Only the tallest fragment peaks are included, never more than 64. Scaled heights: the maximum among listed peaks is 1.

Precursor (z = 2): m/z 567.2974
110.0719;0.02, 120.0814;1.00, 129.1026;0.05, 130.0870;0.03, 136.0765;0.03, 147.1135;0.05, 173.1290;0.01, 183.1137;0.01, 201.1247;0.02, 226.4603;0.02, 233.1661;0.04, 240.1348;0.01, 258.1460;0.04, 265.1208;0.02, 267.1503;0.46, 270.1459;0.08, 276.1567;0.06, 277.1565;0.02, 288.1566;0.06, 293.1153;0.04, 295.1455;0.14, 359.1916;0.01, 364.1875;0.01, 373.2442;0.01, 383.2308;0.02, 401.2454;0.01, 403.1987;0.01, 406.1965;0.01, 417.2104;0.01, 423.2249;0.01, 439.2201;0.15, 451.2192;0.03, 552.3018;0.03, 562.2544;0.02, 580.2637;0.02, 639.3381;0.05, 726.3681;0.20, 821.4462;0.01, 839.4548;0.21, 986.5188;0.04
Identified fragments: y1 = 147.1135; y2 = 276.1567; y3 = 439.2201; y4 = 552.3018; y5 = 639.3381; y6 = 726.3681; y7 = 839.4548; y8 = 986.5188; b2 = 295.1455; y1-H2O = 129.1026; y1-NH3 = 130.0870; y2-H2O = 258.1460; y7-H2O = 821.4462; a2 = 267.1503; int. IS-CO = 173.1290; int. IS-H2O = 183.1137; int. IS = 201.1247; int. YE-CO = 265.1208; int. ISS-H2O = 270.1459; int. IY = 277.1565; int. ISS = 288.1566; int. YE = 293.1153; int. SIY = 364.1875; int. IYE = 406.1965; int. SSIY = 451.2192; immonium F = 120.0814; immonium Y = 136.0765
Likeliest peptide: FFISSIYEK, probability 0.99
PTMs: none
Molecular formula: C56H80N10O15
Calculated monoisotopic mass: 1132.5805 Da
Error: -0.2 ppm
Explained intensity: 93%
Observed mass: 1132.580 Da

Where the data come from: Protein cleavage by trypsin. Precursor fragmentation: HCD.